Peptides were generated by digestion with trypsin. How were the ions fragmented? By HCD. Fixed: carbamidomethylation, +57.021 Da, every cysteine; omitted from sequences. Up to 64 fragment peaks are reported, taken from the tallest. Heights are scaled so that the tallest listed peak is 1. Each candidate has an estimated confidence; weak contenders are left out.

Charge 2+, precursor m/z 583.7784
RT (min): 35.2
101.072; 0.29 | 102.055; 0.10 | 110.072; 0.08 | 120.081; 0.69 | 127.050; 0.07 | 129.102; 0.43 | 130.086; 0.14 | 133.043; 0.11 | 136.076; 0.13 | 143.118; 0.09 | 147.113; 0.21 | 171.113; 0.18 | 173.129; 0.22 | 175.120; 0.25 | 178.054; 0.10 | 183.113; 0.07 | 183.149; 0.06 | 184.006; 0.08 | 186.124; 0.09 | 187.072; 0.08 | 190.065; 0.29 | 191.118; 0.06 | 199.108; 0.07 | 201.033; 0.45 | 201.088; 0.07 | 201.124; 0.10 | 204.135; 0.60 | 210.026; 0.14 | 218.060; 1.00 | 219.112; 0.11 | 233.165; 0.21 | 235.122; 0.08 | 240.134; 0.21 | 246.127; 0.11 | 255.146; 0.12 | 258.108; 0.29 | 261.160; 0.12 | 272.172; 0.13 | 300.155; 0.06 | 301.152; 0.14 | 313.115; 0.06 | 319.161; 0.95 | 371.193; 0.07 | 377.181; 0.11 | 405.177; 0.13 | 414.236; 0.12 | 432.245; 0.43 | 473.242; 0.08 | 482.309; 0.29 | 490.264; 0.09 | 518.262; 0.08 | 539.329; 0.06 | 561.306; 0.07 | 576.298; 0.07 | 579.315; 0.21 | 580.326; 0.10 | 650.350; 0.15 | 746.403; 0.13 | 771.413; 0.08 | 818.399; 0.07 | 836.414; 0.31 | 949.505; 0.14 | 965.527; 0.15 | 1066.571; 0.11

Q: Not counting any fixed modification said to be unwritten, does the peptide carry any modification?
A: Yes. Modification entry: deamidation on N9.

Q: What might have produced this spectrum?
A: GCLGEAFLN(deam)GK
Posterior probability: 99%

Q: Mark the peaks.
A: {"147.11": "y1", "204.14": "y2", "319.16": "y3", "432.25": "y4", "579.32": "y5", "650.35": "y6", "836.41": "y8", "949.51": "y9", "218.06": "b2", "129.10": "y1-H2O", "130.09": "y1-NH3", "186.12": "y2-H2O", "301.15": "y3-H2O", "414.24": "y4-H2O", "818.40": "y8-H2O", "190.07": "a2", "143.12": "internal LG-CO", "171.11": "internal LG", "187.07": "internal GE", "191.12": "internal AF-CO", "201.09": "internal EA", "219.11": "internal AF", "233.17": "internal FL-CO", "258.11": "internal GEA", "261.16": "internal FL", "300.16": "internal LGE", "371.19": "internal LGEA", "405.18": "internal GEAF", "102.06": "Imm-E", "120.08": "Imm-F", "133.04": "Imm-C(cam)"}

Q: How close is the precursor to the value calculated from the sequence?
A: A theoretical m/z of 583.7792 puts the error at -1.3 ppm.

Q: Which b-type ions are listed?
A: b2.